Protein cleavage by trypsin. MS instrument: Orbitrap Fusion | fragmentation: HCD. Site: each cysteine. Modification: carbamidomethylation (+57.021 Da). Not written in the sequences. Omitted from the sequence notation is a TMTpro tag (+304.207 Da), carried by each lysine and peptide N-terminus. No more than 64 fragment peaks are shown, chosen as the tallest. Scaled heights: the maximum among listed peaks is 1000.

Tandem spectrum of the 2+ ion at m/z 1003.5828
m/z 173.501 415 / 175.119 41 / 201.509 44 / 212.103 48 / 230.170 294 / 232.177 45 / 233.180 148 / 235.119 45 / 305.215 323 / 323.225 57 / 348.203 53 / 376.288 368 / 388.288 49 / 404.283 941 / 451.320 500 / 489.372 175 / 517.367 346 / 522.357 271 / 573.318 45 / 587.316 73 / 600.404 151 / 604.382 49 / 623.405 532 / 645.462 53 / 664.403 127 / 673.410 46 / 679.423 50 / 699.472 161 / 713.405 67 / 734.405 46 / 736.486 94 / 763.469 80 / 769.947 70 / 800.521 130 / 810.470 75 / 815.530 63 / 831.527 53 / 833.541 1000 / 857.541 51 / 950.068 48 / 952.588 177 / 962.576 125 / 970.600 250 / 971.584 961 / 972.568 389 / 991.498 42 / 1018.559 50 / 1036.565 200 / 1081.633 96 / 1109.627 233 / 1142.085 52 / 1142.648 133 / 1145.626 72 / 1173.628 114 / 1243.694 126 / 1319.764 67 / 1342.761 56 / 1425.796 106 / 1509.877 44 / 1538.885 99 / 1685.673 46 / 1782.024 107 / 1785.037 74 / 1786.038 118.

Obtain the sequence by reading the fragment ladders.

Neutral precursor mass: 2005.151 Da, from m/z 1003.5828 at charge 2+.

y series, read from the C-terminus, beginning at water plus a proton (19.018):
y1 451.320: +432.302 = K(+304.21)
y2 522.357: +71.037 = A
y3 623.405: +101.048 = T
y4 736.486: +113.081 = L/I
y5 833.541: +97.055 = P
y6 970.600: +137.059 = H
y8 1142.648: +172.048 = a gap consistent with D + G
y9 1243.694: +101.046 = T
y10 1342.761: +99.067 = V
Subtracting the last y ion from MH+: 663.40 = a gap, not read here

b series, N-terminal residue first, counted from a proton (1.007):
b1 404.283: +403.276 = V with the terminal +304.21
b2 517.367: +113.084 = L/I
b3 664.403: +147.036 = M(+15.99)
b4 763.469: +99.066 = V
b? 1036.565: +273.096 = a gap consistent with C(+57.02) + L/I, or S + W
b? 1173.628: +137.063 = H

Sequence with mass gaps: VLM(ox)VT(172.048 Da)HPLTAK. L is written for L/I.

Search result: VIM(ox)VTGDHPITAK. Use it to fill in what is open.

172.048 Da is GD, whose residues add up to 172.048.
Calculated mass 2005.153 Da; observed 2005.151 Da.

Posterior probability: 99%
Interpreted peaks: 451.320 is y1; 522.357 is y2; 623.405 is y3; 736.486 is y4; 833.541 is y5; 970.600 is y6; 1142.648 is y8; 1243.694 is y9; 1342.761 is y10; 404.283 is b1; 517.367 is b2; 664.403 is b3; 763.469 is b4; 1036.565 is b7; 1173.628 is b8; 587.316 is b8 2+; 815.530 is y5-H2O; 952.588 is y6-H2O; 1425.796 is y11-CH4SO; 1538.885 is y12-CH4SO; 600.404 is b3-CH4SO; 699.472 is b4-CH4SO; 800.521 is b5-CH4SO; 857.541 is b6-CH4SO; 972.568 is b7-CH4SO; 1018.559 is b7-H2O; 1109.627 is b8-CH4SO; 1319.764 is b10-CH4SO; 376.288 is a1; 489.372 is a2; 1145.626 is a8; 971.584 is prec-CH4SO 2+; 235.119 is internal HP; 348.203 is internal HPI; 305.215 is whole tag